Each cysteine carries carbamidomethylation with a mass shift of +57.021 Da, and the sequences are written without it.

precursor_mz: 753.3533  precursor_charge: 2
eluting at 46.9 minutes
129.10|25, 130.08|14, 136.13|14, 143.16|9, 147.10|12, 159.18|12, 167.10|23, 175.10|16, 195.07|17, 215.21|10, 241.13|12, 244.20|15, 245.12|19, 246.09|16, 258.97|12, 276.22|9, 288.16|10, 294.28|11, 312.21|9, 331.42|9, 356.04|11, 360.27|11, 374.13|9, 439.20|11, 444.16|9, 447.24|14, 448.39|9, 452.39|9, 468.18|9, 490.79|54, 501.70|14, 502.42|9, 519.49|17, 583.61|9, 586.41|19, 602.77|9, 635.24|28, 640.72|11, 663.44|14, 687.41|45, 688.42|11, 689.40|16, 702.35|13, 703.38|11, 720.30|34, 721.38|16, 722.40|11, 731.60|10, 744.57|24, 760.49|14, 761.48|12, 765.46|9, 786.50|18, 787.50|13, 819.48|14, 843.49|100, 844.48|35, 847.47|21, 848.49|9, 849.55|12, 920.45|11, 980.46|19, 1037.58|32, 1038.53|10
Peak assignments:
  175.10 y1 +R
  276.22 y2 +T
  439.20 y3 +Y
  586.41 y4 +F
  687.41 y5 +T
  786.50 y6 +V
  843.49 y7 +G
  980.46 y8 +H
  490.79 y8^2
  1037.58 y9 +G
  519.49 y9^2
  663.44 b6
  720.30 b7 +G
  819.48 b8 +V
  920.45 b9 +T
  702.35 b7-18
  312.21 a3
  744.57 precursor-18^2
  136.13 immonium Y
  688.42 y5 13C
  721.38 b7 13C
  844.48 y7 13C
  1038.53 y9 13C
Candidate: (-17.03)-QDLEGHGVTFYTR 99%
Precursor error: -1.7 ppm; Neutral mass: 1504.692 Da; Order not shown by the fragments: Q1-E4

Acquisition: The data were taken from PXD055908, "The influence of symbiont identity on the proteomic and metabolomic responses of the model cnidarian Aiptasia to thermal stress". Species sampled: Exaiptasia diaphana. The sample: material: host tissue fraction (symbionts removed). Digestion enzyme: trypsin. The mass spectrometer used was Orbitrap Fusion Lumos, with HCD as the fragmentation method. Fragments were measured at unit resolution, so match them within 0.5 m/z.